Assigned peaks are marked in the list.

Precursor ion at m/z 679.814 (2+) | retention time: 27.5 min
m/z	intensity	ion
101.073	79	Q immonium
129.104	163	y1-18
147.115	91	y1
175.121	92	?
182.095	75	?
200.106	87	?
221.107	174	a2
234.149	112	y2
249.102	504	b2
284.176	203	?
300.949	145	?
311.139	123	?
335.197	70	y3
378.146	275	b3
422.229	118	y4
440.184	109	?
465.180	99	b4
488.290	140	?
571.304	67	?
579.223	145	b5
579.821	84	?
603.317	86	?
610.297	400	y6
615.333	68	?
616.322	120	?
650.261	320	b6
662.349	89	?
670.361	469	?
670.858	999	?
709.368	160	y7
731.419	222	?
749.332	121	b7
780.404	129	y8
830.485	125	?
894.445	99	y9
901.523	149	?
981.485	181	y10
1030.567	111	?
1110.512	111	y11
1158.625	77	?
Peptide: [Gln->pyro-Glu]-QHESNAVGMSTSK
Confidence: 99%
PTMs: cyclisation to pyroglutamate on the N-terminus; Molecular formula: C54H87N17O22S; Monoisotopic mass: 1357.5932 Da; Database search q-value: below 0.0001; Order taken from the database: Q1-H2, G8-M9
Looks chimeric with: QAQEAVKDEAIR, charge 2, m/z 679.37; its peaks: y1 175.121, b2 200.106, y4 488.290, y5 603.317, y6 731.419, y7 830.485, y8 901.523, y9 1030.567, y10 1158.625

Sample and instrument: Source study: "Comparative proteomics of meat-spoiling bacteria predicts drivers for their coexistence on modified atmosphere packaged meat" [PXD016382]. Conditions of this sample: material: bacterial cells; medium: meat simulation medium; time: exponential growth phase. The digesting enzyme was trypsin. Instrument = Q Exactive HF-X; fragmentation = HCD.